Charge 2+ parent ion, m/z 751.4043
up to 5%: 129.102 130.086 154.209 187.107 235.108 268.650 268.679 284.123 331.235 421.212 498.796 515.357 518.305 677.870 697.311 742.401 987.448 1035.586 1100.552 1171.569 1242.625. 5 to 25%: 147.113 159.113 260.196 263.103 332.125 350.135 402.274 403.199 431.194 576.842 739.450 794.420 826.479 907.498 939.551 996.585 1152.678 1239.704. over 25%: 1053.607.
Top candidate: FDSVGGLSSHIAALK
Probability: 0.99
Modified residues: none; Molecular formula: C67H108N18O21; Monoisotopic mass: 1500.7936 Da; Explained intensity: 90%; Cleavages seen: 13 of 14; Protein match: ATPase family AAA domain-containing protein 2 (Atad2, Q8CDM1); Protein positions: 80-94; Taxon: Mus musculus; Observed mass: 1500.794 Da; Order taken from the database: S9-H10
Fragment assignments: y_11 1053.607, y_8 826.479, y_13 1239.704, b_2 263.103, b_3 350.135, y_10 996.585, b_3-H2O 332.125, y_12 1152.678, y_4 402.274, y_12++ 576.842, y_1 147.113, int(SV-CO) 159.113, y_7 739.450, b_4-H2O 431.194, y_9 939.551, y_2 260.196, b_12 1171.569, p-H2O++ 742.401, y_14++ 677.870, a_2 235.108, b_13 1242.625, int(SV) 187.107, y_1-H2O 129.102, y_3 331.235, b_11 1100.552, y_11-H2O 1035.586, b_10 987.448, y_11-H2O++ 518.305, y_5 515.357, y_10++ 498.796, y_1-NH3 130.086

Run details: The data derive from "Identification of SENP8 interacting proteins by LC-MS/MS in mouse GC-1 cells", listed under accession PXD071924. This sample is of Mus musculus origin. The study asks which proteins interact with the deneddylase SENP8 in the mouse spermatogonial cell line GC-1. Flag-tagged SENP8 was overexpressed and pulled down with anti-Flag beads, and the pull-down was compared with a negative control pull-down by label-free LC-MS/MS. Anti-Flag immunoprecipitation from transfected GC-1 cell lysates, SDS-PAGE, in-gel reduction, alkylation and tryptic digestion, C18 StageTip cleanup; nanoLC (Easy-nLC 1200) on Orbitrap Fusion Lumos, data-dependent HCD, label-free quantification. Peptides were generated by digestion with trypsin. Instrument | Orbitrap Fusion Lumos. Note that fragments of known charge are reported as if singly charged.